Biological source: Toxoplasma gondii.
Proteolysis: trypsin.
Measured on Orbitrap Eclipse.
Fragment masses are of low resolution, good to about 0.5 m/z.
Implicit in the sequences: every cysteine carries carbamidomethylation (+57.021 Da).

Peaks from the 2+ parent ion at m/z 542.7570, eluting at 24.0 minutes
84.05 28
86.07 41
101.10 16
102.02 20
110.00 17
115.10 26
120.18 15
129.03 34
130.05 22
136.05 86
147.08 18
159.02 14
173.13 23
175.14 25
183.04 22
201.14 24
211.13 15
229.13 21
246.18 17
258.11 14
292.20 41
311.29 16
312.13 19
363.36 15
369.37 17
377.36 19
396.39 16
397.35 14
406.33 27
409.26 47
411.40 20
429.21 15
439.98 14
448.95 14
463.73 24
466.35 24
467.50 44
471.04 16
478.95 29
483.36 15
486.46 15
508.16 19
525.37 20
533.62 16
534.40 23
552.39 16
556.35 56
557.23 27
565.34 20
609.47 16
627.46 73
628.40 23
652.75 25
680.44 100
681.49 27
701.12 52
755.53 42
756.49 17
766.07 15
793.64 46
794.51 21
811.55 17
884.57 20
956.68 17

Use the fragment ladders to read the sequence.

For precursor m/z 542.7570 and charge 2+: neutral mass 1083.499 Da.

y ladder, starting at 19.018 for water plus a proton, read from the C-terminus:
y1 175.14: +156.12 = R
y2 246.18: +71.04 = A
y3 409.26: +163.08 = Y
y4 556.35: +147.09 = F
y5 627.46: +71.11 = A
y6 755.53: +128.07 = K/Q
y7 884.57: +129.04 = E
Spacing between the final y ion and MH+: 199.94 = maybe A + E, or L/I + S, or T + V; order not shown

Putting the steps together: {199.94}E(K/Q)AFYAR. This is not a full sequence.

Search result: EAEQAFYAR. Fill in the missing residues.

EA weighs 200.080, for the gap of 199.94.
The whole peptide comes to 1083.499 Da, against 1083.499 measured.

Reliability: near certain, 99%
What each peak is:
102.02: a1+
120.18: imm(F)
136.05: imm(Y)
173.13: a2+
175.14: y1+
183.04: b2-H2O+
201.14: b2+
246.18: y2+
312.13: b3-H2O+
409.26: y3+
556.35: y4+
557.23: y4+ iso1
627.46: y5+
628.40: y5+ iso1
755.53: y6+
756.49: y6+ iso1
884.57: y7+